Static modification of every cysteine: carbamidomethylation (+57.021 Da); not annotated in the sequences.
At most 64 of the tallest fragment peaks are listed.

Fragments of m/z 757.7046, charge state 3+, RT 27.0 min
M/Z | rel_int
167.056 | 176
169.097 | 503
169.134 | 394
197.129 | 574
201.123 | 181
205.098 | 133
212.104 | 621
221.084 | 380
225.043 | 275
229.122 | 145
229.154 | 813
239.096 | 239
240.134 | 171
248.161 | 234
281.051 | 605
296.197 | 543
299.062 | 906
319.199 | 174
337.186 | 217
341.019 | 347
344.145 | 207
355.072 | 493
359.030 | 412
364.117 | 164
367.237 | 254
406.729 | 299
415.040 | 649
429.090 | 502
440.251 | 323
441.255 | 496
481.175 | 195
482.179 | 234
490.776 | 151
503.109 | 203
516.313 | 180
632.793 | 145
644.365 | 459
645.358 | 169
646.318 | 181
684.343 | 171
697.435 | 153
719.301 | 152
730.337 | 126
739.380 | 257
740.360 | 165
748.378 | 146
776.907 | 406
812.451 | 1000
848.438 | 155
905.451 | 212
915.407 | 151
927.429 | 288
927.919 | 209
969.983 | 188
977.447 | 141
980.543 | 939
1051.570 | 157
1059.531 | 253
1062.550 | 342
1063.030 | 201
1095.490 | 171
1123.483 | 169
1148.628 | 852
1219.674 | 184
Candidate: unidentified

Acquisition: Proteins were proteolysed with trypsin. The measurements used Orbitrap Exploris 240 as the mass spectrometer and HCD for fragmentation.